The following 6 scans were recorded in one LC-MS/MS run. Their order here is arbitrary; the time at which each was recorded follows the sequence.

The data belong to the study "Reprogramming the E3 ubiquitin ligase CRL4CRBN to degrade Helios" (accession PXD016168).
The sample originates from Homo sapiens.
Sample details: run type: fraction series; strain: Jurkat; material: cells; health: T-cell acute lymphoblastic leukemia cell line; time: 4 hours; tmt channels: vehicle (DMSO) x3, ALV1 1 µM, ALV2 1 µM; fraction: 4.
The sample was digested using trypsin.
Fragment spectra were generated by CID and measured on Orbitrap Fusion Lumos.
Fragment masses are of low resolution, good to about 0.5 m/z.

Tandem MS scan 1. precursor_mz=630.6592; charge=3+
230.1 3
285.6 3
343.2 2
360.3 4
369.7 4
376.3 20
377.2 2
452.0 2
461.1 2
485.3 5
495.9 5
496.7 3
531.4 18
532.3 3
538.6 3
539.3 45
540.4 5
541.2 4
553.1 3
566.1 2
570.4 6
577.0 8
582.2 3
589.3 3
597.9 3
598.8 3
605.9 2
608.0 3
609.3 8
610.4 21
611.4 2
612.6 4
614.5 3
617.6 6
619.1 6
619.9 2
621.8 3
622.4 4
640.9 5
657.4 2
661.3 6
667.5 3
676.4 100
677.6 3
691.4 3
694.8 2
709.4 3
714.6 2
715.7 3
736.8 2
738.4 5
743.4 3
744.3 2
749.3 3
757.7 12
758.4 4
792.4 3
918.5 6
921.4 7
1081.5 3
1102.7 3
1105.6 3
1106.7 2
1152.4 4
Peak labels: {"376.3": "y1 +K[+229.1629]", "539.3": "y2 +Y", "610.4": "y3 +A", "738.4": "y4 +Q", "485.3": "y6(2+) +C[+57.0215]A", "691.4": "b3 +[+229.1629]-WFQ", "792.4": "b4 +T", "921.4": "b5 +E", "1081.5": "b6 +C[+57.0215]", "577.0": "b7(2+) +A", "676.4": "b9(2+) +QA", "757.7": "b10(2+) +Y", "377.2": "y1 13C", "540.4": "y2 13C", "611.4": "y3 13C"}
Interpretation: [+229.1629]-WFQTEC[+57.0215]AQAYK[+229.1629]
Posterior probability: 0.99
Other contenders: n/a
RT: 105.5 min

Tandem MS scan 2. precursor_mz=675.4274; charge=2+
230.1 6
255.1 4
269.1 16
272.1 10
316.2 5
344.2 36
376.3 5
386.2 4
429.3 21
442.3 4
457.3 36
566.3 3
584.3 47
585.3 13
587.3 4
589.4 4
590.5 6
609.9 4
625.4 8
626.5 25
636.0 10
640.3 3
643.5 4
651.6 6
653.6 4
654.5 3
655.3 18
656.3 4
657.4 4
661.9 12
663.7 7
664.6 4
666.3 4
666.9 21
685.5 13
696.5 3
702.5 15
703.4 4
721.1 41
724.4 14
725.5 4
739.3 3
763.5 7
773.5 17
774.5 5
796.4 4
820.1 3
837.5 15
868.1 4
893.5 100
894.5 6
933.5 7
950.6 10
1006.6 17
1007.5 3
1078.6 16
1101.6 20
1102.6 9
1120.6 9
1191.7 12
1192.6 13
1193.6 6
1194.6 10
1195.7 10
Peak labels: {"272.1": "y2 +PR", "626.5": "y5 +LLQ", "796.4": "y7 +AV", "893.5": "y8 +P", "1006.6": "y9 +L", "344.2": "b1 +[+229.1629]-N", "457.3": "b2 +L", "625.4": "b4 +PA", "724.4": "b5 +V", "837.5": "b6 +L", "950.6": "b7 +L", "1078.6": "b8 +Q", "255.1": "y2-17", "933.5": "b7-17", "316.2": "a1", "429.3": "a2", "696.5": "a5", "894.5": "y8 13C", "1007.5": "y9 13C"}
Interpretation: [+229.1629]-NLPAVLLQPR
Posterior probability: 0.99
Other contenders: n/a
RT: 119.5 min

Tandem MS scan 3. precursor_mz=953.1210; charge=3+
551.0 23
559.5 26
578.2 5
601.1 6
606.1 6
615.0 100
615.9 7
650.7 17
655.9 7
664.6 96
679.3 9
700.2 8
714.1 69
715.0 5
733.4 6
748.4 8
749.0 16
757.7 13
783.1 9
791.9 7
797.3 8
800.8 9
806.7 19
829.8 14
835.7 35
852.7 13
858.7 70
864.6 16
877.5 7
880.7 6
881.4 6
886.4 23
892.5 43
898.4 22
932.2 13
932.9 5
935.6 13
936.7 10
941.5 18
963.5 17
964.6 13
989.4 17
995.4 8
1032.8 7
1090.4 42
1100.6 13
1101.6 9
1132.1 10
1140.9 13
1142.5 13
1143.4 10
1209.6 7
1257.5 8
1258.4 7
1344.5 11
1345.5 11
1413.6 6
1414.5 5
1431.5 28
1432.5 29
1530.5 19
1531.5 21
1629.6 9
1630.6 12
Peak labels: {"578.2": "y5", "679.3": "y6 +T", "881.4": "y8 +SD", "995.4": "y9 +N", "1142.5": "y10 +F", "1257.5": "y11 +D", "1344.5": "y12 +S", "1431.5": "y13 +S", "1530.5": "y14 +V", "1629.6": "y15 +V", "733.4": "b5", "963.5": "b7 +TE", "1100.6": "b8 +H", "551.0": "b8(2+)", "615.0": "b9(2+) +Q", "664.6": "b10(2+) +V", "714.1": "b11(2+) +V", "800.8": "b13(2+) +SS", "858.7": "b14(2+) +D", "932.2": "b15(2+) +F", "989.4": "b16(2+) +N", "1032.8": "b17(2+) +S", "1090.4": "b18(2+) +D", "1140.9": "b19(2+) +T", "835.7": "b21(3+) +HS", "864.6": "b22(3+) +S", "898.4": "b23(3+) +T", "1413.6": "y13-18", "748.4": "b12-18(2+)", "791.9": "b13-18(2+)", "964.6": "b7 13C", "1101.6": "b8 13C", "1143.4": "y10 13C", "1258.4": "y11 13C", "1345.5": "y12 13C", "1432.5": "y13 13C", "1531.5": "y14 13C"}
Interpretation: [+229.1629]-GILGYTEHQVVSSDFNSDTHSSTF
Posterior probability: 0.99
Other contenders: n/a
RT: 126.9 min

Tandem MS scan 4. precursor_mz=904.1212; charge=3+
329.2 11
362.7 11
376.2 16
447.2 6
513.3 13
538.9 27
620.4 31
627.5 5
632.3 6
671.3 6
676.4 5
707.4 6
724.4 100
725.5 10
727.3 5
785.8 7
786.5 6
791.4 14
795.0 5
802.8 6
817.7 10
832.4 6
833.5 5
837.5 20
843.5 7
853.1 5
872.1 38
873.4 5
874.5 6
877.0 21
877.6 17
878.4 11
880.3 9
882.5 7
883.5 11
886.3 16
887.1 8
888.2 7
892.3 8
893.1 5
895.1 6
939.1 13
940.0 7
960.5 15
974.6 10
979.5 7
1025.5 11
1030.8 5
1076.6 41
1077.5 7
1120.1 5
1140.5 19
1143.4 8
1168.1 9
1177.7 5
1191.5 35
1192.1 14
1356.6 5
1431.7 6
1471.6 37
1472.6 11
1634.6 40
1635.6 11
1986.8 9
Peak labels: {"376.2": "y1 +K[+229.1629]", "627.5": "y3 +NH", "724.4": "y4 +P", "362.7": "y4(2+)", "837.5": "y5 +L", "979.5": "y7 +AA", "1076.6": "y8 +P", "538.9": "y8(2+)", "620.4": "y9(2+) +Y", "785.8": "y12(2+) +SED", "843.5": "y13(2+) +D", "960.5": "y15(2+) +SF", "1143.4": "y18(2+) +SYD", "1191.5": "y19(2+) +P", "795.0": "y19(3+)", "329.2": "b1 +[+229.1629]-V", "676.4": "b4 +PSY", "791.4": "b5 +D", "1025.5": "b7 +SF", "1140.5": "b8 +D", "1356.6": "b10 +SE", "1471.6": "b11 +D", "1634.6": "b12 +Y", "817.7": "b12(2+)", "1986.8": "b16", "1168.1": "b19(2+) +PNH", "707.4": "y4-17", "513.3": "y2 or b3", "725.5": "y4 13C", "1077.5": "y8 13C", "1472.6": "b11 13C", "1635.6": "b12 13C"}
Interpretation: [+229.1629]-VPSYDSFDSEDYPAALPNHK[+229.1629]
Posterior probability: 0.99
Other contenders: n/a
RT: 111.1 min

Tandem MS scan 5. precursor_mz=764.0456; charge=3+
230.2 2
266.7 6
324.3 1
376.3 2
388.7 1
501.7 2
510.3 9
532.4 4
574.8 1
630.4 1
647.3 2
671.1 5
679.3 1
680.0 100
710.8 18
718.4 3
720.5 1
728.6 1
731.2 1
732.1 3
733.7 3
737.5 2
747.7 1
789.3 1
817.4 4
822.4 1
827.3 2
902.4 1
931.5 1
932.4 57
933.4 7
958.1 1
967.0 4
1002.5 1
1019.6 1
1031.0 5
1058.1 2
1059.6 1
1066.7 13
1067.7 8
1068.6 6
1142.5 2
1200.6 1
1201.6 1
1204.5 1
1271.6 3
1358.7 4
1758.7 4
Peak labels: {"376.3": "y1 +K[+229.1629]", "532.4": "y2 +R", "266.7": "y2(2+)", "1019.6": "y6", "510.3": "y6(2+)", "1358.7": "y9 +PIE", "680.0": "y9(2+)", "718.4": "b4", "817.4": "b5 +V", "932.4": "b6 +D", "1142.5": "b8 +PI", "1271.6": "b9 +E", "1758.7": "b13", "933.4": "b6 13C"}
Interpretation: [+229.1629]-PC[+57.0215]C[+57.0215]AVDPIENEEDRK[+229.1629]
Posterior probability: 0.99
Other contenders: n/a
RT: 44.6 min

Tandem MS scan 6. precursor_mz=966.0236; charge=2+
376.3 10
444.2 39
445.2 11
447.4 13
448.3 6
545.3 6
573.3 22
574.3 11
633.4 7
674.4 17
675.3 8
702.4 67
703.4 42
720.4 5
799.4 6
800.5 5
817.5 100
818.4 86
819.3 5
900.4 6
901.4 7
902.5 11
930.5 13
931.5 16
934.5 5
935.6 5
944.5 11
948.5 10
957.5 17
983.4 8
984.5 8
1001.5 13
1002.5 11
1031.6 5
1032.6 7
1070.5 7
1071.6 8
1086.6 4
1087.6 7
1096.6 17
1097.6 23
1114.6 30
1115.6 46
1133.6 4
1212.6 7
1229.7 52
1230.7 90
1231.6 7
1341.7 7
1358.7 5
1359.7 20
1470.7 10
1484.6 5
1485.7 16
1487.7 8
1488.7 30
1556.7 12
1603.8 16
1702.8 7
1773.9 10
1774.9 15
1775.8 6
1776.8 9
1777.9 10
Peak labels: {"376.3": "y1 +K[+229.1629]", "447.4": "y2 +A", "633.4": "y4 +GE", "720.4": "y5 +S", "817.5": "y6 +P", "930.5": "y7 +L", "1031.6": "y8 +T", "1229.7": "y10 +PT", "1358.7": "y11 +E", "1487.7": "y12 +E", "444.2": "b2 +[+229.1629]-VD", "573.3": "b3 +E", "702.4": "b4 +E", "900.4": "b6 +PT", "1001.5": "b7 +T", "1114.6": "b8 +L", "1484.6": "b12", "1115.6": "y9-17", "1212.6": "y10-17", "1341.7": "y11-17", "1470.7": "y12-17", "983.4": "b7-18", "1096.6": "b8-18", "545.3": "a3", "674.4": "a4", "1086.6": "a8", "445.2": "b2 13C", "574.3": "b3 13C"}
Interpretation: [+229.1629]-VDEEPTTLPSGEAK[+229.1629]
Posterior probability: 0.99
Other contenders: n/a
RT: 54.0 min